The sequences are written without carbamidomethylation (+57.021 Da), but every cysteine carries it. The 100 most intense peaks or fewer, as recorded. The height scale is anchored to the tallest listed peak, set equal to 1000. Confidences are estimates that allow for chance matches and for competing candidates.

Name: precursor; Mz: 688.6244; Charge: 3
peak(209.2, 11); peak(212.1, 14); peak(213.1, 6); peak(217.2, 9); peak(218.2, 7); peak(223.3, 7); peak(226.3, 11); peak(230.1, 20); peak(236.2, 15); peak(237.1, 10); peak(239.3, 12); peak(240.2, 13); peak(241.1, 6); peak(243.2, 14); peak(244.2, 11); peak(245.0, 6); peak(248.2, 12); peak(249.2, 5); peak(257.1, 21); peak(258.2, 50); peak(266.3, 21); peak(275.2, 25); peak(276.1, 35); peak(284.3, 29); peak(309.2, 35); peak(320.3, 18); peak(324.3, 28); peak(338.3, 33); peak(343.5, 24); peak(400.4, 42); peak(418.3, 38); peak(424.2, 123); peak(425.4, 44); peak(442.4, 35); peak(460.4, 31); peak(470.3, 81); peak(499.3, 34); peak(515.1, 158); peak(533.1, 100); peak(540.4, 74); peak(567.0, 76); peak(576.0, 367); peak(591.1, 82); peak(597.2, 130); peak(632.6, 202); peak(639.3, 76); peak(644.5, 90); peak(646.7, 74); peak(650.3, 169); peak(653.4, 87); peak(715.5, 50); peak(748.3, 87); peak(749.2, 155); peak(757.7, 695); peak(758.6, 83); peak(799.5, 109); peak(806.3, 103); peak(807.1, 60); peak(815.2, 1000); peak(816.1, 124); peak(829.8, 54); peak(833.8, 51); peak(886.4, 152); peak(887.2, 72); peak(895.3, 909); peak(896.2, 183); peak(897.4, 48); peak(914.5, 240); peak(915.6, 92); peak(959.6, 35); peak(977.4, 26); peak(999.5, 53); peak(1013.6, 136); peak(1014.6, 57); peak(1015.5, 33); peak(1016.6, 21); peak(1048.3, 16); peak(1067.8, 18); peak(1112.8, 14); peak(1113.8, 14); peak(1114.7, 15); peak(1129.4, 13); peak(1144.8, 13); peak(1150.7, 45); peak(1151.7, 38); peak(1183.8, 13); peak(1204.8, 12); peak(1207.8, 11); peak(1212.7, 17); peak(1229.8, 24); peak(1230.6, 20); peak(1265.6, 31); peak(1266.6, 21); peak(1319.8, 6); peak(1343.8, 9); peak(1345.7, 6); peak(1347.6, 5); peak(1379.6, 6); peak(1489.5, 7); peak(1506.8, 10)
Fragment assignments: 284.3 (y2 +HK), 470.3 (y3 +W), 799.5 (y6 +ISE), 400.4 (y6++), 914.5 (y7 +D), 1013.6 (y8 +V), 1150.7 (y9 +H), 632.6 (y10++ +L), 757.7 (y12++ +YS), 815.2 (y13++ +D), 895.3 (y14++ +C), 597.2 (y14+++), 276.1 (b2 +(fo)-SC), 1265.6 (b10), 959.6 (b15++), 266.3 (y2-H2O), 258.2 (b2-H2O), 576.0 (b9++ or y9++), 915.6 (y7 M+1), 1014.6 (y8 M+1), 1151.7 (y9 M+1), 1266.6 (b10 M+1)
Best match: (fo)-SCCDYSLHVDISEWHK
Match confidence: 0.60
Runners-up: S(fo)CCDYSLHVDISEWHK, 0.30
The doubt is over which residue is modified.
Organism: Homo sapiens
Neutral mass: 2062.851 Da

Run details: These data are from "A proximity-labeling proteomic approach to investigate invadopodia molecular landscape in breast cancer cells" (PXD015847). Material from Homo sapiens was analysed. Recorded for this sample: strain: MDA-MB-231; material: cells; extract: avidin pulldown of biotinylated proteins. The proteins were cleaved with trypsin. Acquisition was done on LTQ Orbitrap Velos. MS2 resolution: low (0.5 m/z tolerance).